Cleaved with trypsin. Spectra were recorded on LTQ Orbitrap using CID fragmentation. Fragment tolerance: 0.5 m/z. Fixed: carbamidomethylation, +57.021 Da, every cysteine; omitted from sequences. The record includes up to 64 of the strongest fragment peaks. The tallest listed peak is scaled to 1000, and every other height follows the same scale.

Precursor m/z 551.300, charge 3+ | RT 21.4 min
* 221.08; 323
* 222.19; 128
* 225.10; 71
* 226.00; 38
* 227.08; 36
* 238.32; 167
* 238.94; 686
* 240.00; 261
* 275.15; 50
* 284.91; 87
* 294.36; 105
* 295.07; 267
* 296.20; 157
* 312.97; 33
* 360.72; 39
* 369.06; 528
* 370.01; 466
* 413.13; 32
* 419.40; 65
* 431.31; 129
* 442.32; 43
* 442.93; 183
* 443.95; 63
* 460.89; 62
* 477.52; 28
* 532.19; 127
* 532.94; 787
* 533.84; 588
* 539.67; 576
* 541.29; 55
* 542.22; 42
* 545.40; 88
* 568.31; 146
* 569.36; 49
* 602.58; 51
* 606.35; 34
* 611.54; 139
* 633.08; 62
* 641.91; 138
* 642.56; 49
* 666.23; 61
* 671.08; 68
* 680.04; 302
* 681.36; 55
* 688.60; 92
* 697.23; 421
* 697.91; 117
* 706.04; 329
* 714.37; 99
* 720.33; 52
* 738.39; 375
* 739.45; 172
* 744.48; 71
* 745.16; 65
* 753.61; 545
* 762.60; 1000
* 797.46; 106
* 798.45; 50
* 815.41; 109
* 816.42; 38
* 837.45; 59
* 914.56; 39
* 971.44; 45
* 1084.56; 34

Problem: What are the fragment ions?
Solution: y2 +FK = 294.36, y3 +H = 431.31, y4 +H = 568.31, y4++ = 284.91, y5 +L = 681.36, y6 +G = 738.39, y7 +V = 837.45, y7++ = 419.40, y11++ = 606.35, y12++ +A = 641.91, y13++ +Q = 706.04, y14++ +I = 762.60, b4++ = 221.08, b7 +SGE = 714.37, b8 +T = 815.41, b9 +V = 914.56, b10 +G = 971.44, b11 +L = 1084.56, b12++ +H = 611.54, b13++ +H = 680.04, b14++ +F = 753.61, y6-H2O = 720.33, b2-NH3 = 225.10, b8-H2O = 797.46, precursor-H2O+++ = 545.40, y4 13C = 569.36, y6 13C = 739.45, b8-H2O 13C = 798.45, b8 13C = 816.42

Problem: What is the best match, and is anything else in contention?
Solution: {"KIQASGETVGLHHFK": "firm, 99%"}

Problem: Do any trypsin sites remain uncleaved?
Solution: The enzyme failed to cut after K1, giving a count of 1.

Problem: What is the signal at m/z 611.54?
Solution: The peak at m/z 611.54 comes from b12++, that is, the first 12 residues (KIQASGETVGLH), charge 2+.